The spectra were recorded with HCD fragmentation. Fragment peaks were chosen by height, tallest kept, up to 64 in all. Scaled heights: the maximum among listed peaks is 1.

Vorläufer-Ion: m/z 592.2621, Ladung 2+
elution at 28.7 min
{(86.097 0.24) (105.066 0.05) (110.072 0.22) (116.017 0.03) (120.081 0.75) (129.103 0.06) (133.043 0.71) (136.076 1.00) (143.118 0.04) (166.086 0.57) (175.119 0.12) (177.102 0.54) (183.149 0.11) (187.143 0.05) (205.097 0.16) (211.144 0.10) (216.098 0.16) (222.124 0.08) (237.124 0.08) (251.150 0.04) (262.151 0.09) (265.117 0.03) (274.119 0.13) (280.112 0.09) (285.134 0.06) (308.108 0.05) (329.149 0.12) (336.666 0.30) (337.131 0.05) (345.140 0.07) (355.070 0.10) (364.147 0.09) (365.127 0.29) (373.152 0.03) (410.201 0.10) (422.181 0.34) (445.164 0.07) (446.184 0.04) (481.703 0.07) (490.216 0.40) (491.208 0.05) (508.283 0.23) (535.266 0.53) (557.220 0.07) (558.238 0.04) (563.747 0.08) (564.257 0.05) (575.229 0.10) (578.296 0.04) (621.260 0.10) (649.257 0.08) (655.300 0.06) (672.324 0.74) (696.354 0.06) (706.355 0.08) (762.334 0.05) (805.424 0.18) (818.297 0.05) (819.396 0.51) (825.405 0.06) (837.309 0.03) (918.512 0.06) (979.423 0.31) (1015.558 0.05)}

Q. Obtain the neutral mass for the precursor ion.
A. 1182.510 Da, obtained as 2 × (m/z − 1.00728).

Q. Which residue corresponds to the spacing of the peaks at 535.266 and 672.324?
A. They sit 137.058 apart, and that matches histidine (H) (residue mass 137.059).

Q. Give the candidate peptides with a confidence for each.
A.
#1 GFC[+57.0215]FHLC[+57.0215]SR (confident)

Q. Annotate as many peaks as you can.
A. 175.119 -> y(1) +R, 262.151 -> y(2) +S, 422.181 -> y(3) +C[+57.0215], 535.266 -> y(4) +L, 672.324 -> y(5) +H, 336.666 -> y(5)(2+), 819.396 -> y(6) +F, 410.201 -> y(6)(2+), 979.423 -> y(7) +C[+57.0215], 490.216 -> y(7)(2+), 563.747 -> y(8)(2+) +F, 205.097 -> b(2) +GF, 365.127 -> b(3) +C[+57.0215], 649.257 -> b(5) +FH, 762.334 -> b(6) +L, 655.300 -> y(5)-NH3, 481.703 -> y(7)-NH3(2+), 177.102 -> a(2), 337.131 -> a(3), 621.260 -> a(5), 251.150 -> internal HL, 280.112 -> internal FC[+57.0215]-CO, 285.134 -> internal FH, 308.108 -> internal FC[+57.0215], 445.164 -> internal C[+57.0215]FH, 86.097 -> L/I immonium, 110.072 -> H immonium, 120.081 -> F immonium, 133.043 -> C(cam) immonium